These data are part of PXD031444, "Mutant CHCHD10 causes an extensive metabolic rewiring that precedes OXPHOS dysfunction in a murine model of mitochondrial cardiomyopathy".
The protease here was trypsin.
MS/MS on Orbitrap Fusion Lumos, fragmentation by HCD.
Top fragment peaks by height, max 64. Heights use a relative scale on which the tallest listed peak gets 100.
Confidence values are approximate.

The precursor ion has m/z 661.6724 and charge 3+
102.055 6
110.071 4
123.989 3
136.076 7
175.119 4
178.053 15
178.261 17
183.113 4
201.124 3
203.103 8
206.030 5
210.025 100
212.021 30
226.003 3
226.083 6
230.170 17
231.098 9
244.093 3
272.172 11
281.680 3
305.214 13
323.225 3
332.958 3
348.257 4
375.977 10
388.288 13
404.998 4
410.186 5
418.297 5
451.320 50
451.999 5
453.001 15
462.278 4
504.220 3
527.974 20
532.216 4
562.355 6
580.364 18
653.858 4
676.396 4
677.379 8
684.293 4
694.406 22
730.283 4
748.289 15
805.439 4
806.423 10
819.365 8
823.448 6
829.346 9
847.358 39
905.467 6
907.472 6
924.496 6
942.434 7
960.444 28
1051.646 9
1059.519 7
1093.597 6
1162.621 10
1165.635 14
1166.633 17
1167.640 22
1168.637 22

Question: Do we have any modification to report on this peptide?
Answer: The answer is yes: a TMTpro tag on K15.

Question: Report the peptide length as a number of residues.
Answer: 15 amino acid residues.

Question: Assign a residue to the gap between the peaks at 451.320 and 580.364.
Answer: The distance between the peaks is 129.044, which fits the residue mass of glutamate (E), 129.043.

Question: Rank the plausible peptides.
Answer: YGSSHTDVIVTENEK[TMTpro]
Confidence: 99%

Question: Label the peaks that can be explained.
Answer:
  451.320 y1
  847.358 b8
  960.444 b9
  694.406 y3
  580.364 y2
  748.289 b7
  305.214 whole tag
  806.423 y4-NH3
  829.346 b8-H2O
  819.365 a8
  677.379 y3-NH3
  136.076 Y immonium
  1059.519 b10
  942.434 b9-H2O
  823.448 y4
  102.055 E immonium
  562.355 y2-H2O
  924.496 y5
  907.472 y5-NH3
  532.216 b5
  110.071 H immonium
  676.396 y3-H2O
  730.283 b7-H2O
  805.439 y4-H2O
  281.680 y2-H2O²⁺
  504.220 a5

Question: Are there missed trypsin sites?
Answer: Count: 0.

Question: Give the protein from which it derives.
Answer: Delta-1-pyrroline-5-carboxylate synthase (Aldh18a1, Q9Z110), residues 691 to 705.

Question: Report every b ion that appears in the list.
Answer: b5, b7, b8, b9 and b10.